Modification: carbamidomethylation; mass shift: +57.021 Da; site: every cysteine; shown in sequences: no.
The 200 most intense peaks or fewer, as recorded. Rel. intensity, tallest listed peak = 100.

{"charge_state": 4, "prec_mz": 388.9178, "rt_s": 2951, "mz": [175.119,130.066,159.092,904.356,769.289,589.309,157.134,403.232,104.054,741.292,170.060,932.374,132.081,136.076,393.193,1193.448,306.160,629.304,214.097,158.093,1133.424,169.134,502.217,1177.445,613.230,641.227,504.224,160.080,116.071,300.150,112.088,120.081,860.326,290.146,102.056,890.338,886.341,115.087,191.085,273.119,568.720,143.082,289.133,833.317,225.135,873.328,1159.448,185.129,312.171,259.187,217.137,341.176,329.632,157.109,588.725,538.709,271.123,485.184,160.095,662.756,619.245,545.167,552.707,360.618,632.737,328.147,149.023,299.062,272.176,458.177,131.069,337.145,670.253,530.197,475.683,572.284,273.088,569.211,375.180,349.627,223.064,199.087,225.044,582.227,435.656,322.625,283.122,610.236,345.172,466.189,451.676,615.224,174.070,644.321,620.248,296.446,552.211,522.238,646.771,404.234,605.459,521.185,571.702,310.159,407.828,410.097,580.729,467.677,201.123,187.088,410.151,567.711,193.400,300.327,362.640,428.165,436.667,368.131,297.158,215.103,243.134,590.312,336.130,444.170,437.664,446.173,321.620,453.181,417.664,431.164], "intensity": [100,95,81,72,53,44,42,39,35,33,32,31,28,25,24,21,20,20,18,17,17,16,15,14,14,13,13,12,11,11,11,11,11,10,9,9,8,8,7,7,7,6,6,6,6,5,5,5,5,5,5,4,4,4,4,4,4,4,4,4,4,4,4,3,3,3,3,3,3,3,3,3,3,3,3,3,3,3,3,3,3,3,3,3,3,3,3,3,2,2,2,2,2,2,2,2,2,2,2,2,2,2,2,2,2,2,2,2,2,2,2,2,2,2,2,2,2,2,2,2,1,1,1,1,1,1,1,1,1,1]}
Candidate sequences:
1) ALMTGEQYVESMR + a calcium ion in place of two protons (+37.947 Da) (site open) (prob. 0.90)
Protein match: 4-hydroxybutyryl-CoA dehydratase/vinylacetyl-CoA-Delta-isomerase (HMPREF9195_01869, A0AA87NQI7)
Observed mass: 1551.642 Da
Peak identities:
102.056: immonium E
104.054: immonium M
112.088: immonium R-NH3
136.076: immonium Y
157.109: y1-H2O
157.134: a2
158.093: y1-NH3
175.119: y1
185.129: b2
289.133: y2-NH3
306.160: y2
375.180: y3-H2O
393.193: y3
504.224: y4-H2O
522.238: y4
568.720: y9++
610.236: y10-H2O++
613.230: a6
619.245: y10++
641.227: b6
741.292: a7
769.289: b7

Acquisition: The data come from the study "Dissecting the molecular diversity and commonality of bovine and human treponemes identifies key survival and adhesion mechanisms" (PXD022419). The sample: material: cell pellet. Cleavage enzyme: trypsin. Mass spectrometer used: Q Exactive.